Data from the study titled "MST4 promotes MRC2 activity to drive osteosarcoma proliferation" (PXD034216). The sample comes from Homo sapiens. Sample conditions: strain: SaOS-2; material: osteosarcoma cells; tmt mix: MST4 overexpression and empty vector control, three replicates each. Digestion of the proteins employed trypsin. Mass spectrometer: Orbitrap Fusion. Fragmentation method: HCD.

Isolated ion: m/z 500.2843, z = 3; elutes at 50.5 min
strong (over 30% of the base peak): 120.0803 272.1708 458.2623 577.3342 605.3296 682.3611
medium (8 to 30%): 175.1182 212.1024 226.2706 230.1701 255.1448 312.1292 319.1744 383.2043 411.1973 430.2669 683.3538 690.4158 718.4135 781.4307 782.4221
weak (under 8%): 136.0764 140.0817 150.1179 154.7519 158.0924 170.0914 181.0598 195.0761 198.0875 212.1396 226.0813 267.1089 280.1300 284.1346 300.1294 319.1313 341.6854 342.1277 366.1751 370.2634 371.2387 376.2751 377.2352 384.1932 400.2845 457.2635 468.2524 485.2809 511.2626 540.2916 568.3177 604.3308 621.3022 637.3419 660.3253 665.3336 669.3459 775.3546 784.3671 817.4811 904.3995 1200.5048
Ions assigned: y1 175.1182; y2 272.1708; y3 371.2387; y4 485.2809; y5 568.3177; y6 682.3611; y6(2+) 341.6854; y7 781.4307; b2 458.2623; b3 605.3296; b4 718.4135; b5 817.4811; y1-NH3 158.0924; y2-NH3 255.1448; y4-NH3 468.2524; y6-NH3 665.3336; a2 430.2669; a3 577.3342; a4 690.4158; internal NT(-h2o)-CO 170.0914; internal NT(-h2o) 198.0875; internal NT(-h2o)N 312.1292; internal VNT(-h2o)N 411.1973; Imm-F 120.0803; tag ion 230.1701
Leading candidate: (tmt)-PMFIVNT(-h2o)NVPR
Match probability: 90%
Modifications: a TMT 6/10/11-plex tag on the N-terminus and dehydration on T7; Elemental formula: C66[13C]4H112N17[15N]O16S; Calculated monoisotopic mass: 1497.8329 Da; Intensity explained: 74%; Bond coverage: 9 of 10; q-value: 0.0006; From protein: Macrophage migration inhibitory factor (MIF, P14174); Residues: 2-12; Order taken from the database: P1-M2